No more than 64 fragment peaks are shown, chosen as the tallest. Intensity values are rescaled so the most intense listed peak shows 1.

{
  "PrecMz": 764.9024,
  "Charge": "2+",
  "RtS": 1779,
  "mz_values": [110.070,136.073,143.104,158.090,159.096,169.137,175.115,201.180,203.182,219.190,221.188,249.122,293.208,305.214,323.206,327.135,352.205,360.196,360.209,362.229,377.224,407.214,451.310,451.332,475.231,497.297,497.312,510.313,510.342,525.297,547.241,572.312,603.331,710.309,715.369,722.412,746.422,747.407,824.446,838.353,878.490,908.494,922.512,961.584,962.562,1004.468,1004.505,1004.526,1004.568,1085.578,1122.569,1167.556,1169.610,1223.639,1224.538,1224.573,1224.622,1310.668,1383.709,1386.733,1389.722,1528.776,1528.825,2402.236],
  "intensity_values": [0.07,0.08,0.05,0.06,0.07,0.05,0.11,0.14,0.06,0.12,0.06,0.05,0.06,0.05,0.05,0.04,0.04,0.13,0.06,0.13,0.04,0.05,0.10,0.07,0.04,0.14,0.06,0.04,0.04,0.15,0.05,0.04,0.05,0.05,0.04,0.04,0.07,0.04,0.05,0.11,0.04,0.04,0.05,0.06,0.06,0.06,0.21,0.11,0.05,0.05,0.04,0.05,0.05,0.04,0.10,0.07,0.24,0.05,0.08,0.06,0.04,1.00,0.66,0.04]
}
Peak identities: 360.20 is y3; 475.23 is y4; 1004.51 is y8; 1167.56 is y9; 362.23 is b1; 525.30 is b2; 1169.61 is b7; 158.09 is y1-NH3; 497.30 is a2; 1528.78 is precursor; 136.07 is imm(Y); 305.21 is whole tag
Best match: (itraq8)-GYPVWFDANR (fairly high)
Modified residues: an iTRAQ 8-plex tag on the N-terminus
Molecular formula: C65[13C]7H101N18[15N]O18
Calculated mass: 1527.7777 Da
Mass error: +8.2 ppm
Matched intensity: 35%
Cleavages seen: 4 of 9
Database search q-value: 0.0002
Residues the ladder does not order: P3-F6, A8-R10

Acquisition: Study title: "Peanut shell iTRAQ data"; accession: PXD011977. Species of origin: Arachis hypogaea. Conditions of this sample: run type: fraction series; material: shell; extract: high-pH reversed-phase peptide fraction; itraq channels: mixed treatment conditions. For digestion, trypsin was used. Measured on TripleTOF 5600.